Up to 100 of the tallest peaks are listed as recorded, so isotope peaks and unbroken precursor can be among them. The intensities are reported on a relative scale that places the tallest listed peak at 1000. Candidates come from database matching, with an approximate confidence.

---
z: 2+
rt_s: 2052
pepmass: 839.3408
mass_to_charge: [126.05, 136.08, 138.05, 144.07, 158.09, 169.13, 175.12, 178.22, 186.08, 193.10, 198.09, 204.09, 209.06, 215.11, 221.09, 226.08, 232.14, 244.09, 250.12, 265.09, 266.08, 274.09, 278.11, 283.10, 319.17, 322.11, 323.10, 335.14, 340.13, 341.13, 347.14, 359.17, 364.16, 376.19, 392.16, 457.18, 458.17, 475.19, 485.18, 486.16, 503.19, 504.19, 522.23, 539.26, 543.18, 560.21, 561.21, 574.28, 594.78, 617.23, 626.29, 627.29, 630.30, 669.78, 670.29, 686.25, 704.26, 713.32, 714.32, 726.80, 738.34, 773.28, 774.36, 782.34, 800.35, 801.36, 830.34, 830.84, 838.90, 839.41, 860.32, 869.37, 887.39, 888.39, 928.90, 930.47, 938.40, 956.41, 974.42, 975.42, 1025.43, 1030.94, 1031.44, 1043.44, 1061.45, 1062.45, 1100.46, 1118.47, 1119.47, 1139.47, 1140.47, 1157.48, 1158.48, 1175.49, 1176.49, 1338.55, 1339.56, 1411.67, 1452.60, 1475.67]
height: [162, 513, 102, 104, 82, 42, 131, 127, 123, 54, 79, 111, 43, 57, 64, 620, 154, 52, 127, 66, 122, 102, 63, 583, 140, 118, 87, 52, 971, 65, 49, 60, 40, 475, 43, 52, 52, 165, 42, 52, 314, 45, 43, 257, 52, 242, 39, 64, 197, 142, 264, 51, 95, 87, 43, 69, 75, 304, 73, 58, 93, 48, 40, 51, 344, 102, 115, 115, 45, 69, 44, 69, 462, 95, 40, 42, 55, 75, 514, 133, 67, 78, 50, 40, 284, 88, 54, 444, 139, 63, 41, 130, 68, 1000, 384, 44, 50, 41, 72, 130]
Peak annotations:
- 175.12: y1 +R
- 232.14: y2 +G
- 319.17: y3 +S
- 376.19: y4 +G
- 539.26: y5 +Y
- 626.29: y6 +S
- 713.32: y7 +S
- 800.35: y8 +S
- 887.39: y9 +S
- 974.42: y10 +S
- 1061.45: y11 +S
- 1118.47: y12 +G
- 1175.49: y13 +G
- 1338.55: y14 +Y
- 669.78: y14 2+
- 1452.60: y16 +GG
- 726.80: y16 2+
- 226.08: b2 +N[-17.0265]Q
- 283.10: b3 +G
- 340.13: b4 +G
- 503.19: b5 +Y
- 560.21: b6 +G
- 617.23: b7 +G
- 704.26: b8 +S
- 158.09: y1-NH3
- 215.11: y2-NH3
- 359.17: y4-NH3
- 522.23: y5-NH3
- 782.34: y8-H2O
- 869.37: y9-H2O
- 956.41: y10-H2O
- 1043.44: y11-H2O
- 1100.46: y12-H2O
- 1157.48: y13-H2O
- 209.06: b2-NH3
- 265.09: b3-H2O
- 266.08: b3-NH3
- 322.11: b4-H2O
- 323.10: b4-NH3
- 485.18: b5-H2O
- 486.16: b5-NH3
- 543.18: b6-NH3
- 686.25: b8-H2O
- 773.28: b9-H2O
- 860.32: b10-H2O
- 198.09: a2
- 475.19: a5
- 830.34: precursor-H2O 2+
- 193.10: GY-CO internal
- 221.09: GY internal
- 278.11: GGY internal
- 335.14: GGYG internal
- 136.08: Imm-Y
- 341.13: b4 iso1
- 504.19: b5 iso1
- 561.21: b6 iso1
- 627.29: y6 iso1
- 670.29: y14 2+ iso1
- 714.32: y7 iso1
- 801.36: y8 iso1
- 830.84: precursor-H2O 2+ iso1
- 888.39: y9 iso1
- 975.42: y10 iso1
- 1062.45: y11 iso1
- 1119.47: y12 iso1
- 1158.48: y13-H2O iso1
- 1176.49: y13 iso1
- 1339.56: y14 iso1
Top candidate: N[-17.0265]QGGYGGSSSSSSYGSGR [0.50] / NQ[-17.0265]GGYGGSSSSSSYGSGR [0.25]
The fragments leave the site open.
Observed mass: 1676.667 Da

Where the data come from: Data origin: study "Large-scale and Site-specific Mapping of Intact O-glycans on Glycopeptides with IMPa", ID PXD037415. Organisms in this study: Homo sapiens and Mus musculus. Protease used: trypsin. Mass spectrometer Orbitrap Fusion Lumos, fragmentation HCD.